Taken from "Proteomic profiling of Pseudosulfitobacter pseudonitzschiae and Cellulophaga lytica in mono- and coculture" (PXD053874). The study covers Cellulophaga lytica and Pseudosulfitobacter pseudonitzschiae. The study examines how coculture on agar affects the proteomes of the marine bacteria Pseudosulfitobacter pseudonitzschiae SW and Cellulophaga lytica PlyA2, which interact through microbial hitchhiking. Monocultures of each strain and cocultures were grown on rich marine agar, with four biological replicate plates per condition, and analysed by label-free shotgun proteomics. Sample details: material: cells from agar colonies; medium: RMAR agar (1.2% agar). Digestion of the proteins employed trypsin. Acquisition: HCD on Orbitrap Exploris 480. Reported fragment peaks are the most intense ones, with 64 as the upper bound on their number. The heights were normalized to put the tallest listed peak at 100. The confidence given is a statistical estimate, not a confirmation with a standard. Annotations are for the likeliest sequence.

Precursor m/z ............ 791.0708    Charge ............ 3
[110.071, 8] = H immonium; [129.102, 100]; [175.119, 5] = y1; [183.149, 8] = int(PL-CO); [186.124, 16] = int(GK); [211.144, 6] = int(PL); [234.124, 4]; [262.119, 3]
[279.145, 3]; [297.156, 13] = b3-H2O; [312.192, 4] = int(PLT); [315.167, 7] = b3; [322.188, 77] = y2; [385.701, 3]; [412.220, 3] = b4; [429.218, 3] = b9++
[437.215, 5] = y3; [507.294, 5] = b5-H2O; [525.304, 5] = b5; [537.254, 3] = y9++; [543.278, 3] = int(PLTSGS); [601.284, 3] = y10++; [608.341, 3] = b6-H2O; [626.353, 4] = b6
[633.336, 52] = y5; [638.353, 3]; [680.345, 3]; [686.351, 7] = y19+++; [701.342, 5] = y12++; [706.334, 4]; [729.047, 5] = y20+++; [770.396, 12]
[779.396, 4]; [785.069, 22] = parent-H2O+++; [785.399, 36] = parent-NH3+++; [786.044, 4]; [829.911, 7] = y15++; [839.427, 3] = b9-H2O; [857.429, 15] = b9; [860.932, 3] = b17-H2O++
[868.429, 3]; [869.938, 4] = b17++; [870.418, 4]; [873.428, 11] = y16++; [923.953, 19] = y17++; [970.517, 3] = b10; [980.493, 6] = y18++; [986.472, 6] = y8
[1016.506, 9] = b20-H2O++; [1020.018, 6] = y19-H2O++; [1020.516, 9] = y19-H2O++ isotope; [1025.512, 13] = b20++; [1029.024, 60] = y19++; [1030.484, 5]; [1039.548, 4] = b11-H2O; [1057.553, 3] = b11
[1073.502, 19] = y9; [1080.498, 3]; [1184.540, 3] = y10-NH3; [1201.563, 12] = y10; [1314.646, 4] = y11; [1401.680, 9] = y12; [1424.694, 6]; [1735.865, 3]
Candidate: EGKPLTSGSISLQSESHPVDFR, 99%
Molecular formula: C102H163N29O36
Error: +3.8 ppm
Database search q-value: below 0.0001
Protein: 3-keto-alpha-glucoside-1,2-lyase/3-keto-2-hydroxy-glucal hydratase domain-containing protein (Celly_1915, F0RD37)
Neutral mass: 2370.191 Da